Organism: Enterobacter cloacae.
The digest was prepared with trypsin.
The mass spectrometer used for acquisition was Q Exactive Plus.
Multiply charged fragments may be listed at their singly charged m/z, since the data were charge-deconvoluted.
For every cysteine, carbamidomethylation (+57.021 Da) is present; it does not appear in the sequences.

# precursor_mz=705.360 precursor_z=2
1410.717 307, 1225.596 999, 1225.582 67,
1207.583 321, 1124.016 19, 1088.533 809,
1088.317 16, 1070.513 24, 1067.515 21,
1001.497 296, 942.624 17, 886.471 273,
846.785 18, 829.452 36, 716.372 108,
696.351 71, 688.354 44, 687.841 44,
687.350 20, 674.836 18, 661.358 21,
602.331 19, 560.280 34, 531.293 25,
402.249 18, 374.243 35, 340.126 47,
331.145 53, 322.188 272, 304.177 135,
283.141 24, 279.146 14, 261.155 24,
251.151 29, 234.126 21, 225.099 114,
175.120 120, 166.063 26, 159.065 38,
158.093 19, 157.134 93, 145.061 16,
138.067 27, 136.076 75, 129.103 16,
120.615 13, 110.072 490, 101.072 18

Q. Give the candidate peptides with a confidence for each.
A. AIHSDGLNAEQVR [0.99]

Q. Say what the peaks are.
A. {"imm Q": 101.072, "imm H": 110.072, "a2": 157.134, "y1-NH3": 158.093, "y1": 175.120, "int(HS)": 225.099, "int(IH)": 251.151, "b3-H2O": 304.177, "b3": 322.188, "int(HSD)": 340.126, "y3": 402.249, "y4": 531.293, "y5": 602.331, "p-H2O 2+": 696.351, "y6": 716.372, "y7": 829.452, "y8": 886.471, "y9": 1001.497, "y10-H2O": 1070.513, "y10": 1088.533, "y11-H2O": 1207.583, "y11": 1225.596}

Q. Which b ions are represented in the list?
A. b3.